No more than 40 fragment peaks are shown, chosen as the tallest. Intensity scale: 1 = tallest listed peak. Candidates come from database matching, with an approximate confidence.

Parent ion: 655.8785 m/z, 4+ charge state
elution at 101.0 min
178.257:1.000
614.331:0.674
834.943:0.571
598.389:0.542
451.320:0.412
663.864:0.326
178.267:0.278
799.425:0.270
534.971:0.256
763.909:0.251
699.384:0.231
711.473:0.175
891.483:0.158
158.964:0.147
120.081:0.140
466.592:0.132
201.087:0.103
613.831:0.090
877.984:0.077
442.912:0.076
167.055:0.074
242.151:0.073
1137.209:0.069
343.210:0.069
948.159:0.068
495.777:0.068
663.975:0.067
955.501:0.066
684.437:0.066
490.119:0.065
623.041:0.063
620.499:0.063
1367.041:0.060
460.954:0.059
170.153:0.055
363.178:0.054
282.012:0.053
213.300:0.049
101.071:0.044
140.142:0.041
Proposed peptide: (+304.21)-MDDEK(+304.21)VAEAALQIFK(+304.21)
ID confidence: confident
Formula: C99[13C]21H197N21[15N]6O34S
Monoisotopic mass: 2619.4764 Da
Bond coverage: 10 of 14
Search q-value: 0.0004
Protein: Sister chromatid cohesion protein PDS5 homolog B (Pds5b, Q4VA53)
Species: Mus musculus
Neutral mass: 2619.485 Da
Stretches of unproven order: M1-K5
Fragment assignments: immonium Q (101.071), immonium F (120.081), int. AE (201.087), int. LQ (242.151), y1 (451.320), y2 (598.389), b5++ (614.331), b6++ (663.864), b7++ (699.384), y3 (711.473), b8++ (763.909), b9++ (799.425), b10++ (834.943), b11++ (891.483)

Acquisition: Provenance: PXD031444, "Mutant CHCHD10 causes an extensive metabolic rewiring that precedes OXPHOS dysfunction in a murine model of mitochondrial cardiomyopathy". The sample comes from Mus musculus. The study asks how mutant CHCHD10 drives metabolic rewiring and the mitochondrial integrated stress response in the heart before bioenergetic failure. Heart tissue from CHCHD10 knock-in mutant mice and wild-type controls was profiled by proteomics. The sample: material: heart. Proteolysis: trypsin. How were the spectra acquired? On Orbitrap Fusion Lumos, using HCD.